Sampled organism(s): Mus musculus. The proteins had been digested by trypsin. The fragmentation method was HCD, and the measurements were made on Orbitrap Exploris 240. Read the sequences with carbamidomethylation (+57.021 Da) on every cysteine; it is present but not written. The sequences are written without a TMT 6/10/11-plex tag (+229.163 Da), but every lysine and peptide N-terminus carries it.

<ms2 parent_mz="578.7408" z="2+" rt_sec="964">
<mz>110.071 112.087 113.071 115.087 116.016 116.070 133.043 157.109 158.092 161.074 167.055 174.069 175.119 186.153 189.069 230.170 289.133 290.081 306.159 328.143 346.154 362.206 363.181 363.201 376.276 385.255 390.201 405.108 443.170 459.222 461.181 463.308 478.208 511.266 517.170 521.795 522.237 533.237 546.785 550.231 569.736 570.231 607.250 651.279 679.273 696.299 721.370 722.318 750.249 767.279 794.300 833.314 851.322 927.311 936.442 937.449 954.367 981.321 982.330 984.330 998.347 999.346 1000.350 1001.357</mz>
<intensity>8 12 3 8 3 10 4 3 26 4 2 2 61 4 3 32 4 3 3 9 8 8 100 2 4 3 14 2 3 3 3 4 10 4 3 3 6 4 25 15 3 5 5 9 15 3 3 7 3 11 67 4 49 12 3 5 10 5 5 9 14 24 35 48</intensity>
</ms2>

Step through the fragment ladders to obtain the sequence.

Precursor record: m/z 578.7408 | charge 2+ | neutral mass 1155.467 Da.

The y ladder begins at 19.018 (water plus a proton) and is read from the C-terminus:
y1 175.119: +156.101 = R
y2 306.159: +131.040 = M
y3 363.181: +57.022 = G
y4 478.208: +115.027 = D
y5 607.250: +129.042 = E
y6 767.279: +160.029 = C(+57.02)
MH+ - last y ion: 389.20 = C(+57.02) with the terminal +229.16

The b series goes from the N-terminus, and its starting value is a proton (1.007):
b1 390.201: +389.194 = C(+57.02) with the terminal +229.16
b2 550.231: +160.030 = C(+57.02)
b3 679.273: +129.042 = E
b4 794.300: +115.027 = D
b5 851.322: +57.022 = G
Remaining mass between the last b ion and MH+ - H2O: 287.14 = a gap, perhaps M + R, or T + W

So the match is CCEDGMR, and its mass works out to 1155.467 Da.

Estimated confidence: firm, 99%
Ions assigned: 112.09 (immonium R-NH3), 133.04 (immonium C(cam)), 157.11 (y1-H2O+), 158.09 (y1-NH3+), 161.07 (internal GM-CO), 175.12 (y1+), 189.07 (internal GM), 230.17 (intact tag), 289.13 (y2-NH3+), 290.08 (internal CE), 306.16 (y2+), 346.15 (y3-NH3+), 362.21 (a1+), 363.18 (y3+), 390.20 (b1+), 405.11 (internal CED), 461.18 (y4-NH3+), 478.21 (y4+), 522.24 (a2+), 550.23 (b2+), 569.74 (p-H2O++), 570.23 (p-NH3++), 607.25 (y5+), 651.28 (a3+), 679.27 (b3+), 750.25 (y6-NH3+), 767.28 (y6+), 794.30 (b4+), 833.31 (b5-H2O+), 851.32 (b5+)